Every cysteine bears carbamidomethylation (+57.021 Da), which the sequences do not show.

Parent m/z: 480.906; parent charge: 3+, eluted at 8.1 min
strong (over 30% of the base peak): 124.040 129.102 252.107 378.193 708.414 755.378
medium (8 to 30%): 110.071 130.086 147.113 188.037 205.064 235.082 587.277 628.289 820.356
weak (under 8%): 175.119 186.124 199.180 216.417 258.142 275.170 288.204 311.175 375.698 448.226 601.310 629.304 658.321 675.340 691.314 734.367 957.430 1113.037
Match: GKNALHEANCAGAK
How sure: 90%
Lower-ranked matches: nothing close
Mods: only the fixed ones | Formula: C58H97N21O20S | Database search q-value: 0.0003 | Species: Nasonia vitripennis | Order not shown by the fragments: G1-K2, N3-L5, A8-A11, G12-A13
Marked peaks: immonium H = 110.071 | y1-H2O = 129.102 | y1-NH3 = 130.086 | y1 = 147.113 | b2 = 186.124 | y3-NH3 = 258.142 | y3 = 275.170 | b6 2+ = 311.175 | b7 2+ = 375.698 | y12 2+ = 628.289 | y7 = 691.314 | y8 = 820.356 | y9 = 957.430

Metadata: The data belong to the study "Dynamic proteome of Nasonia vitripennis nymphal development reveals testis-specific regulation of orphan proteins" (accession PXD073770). Biological source: Nasonia vitripennis. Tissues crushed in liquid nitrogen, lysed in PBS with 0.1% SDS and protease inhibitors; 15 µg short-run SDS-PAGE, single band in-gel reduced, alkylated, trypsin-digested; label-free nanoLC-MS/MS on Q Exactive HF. For digestion, trypsin was used. The spectra were recorded on Q Exactive HF.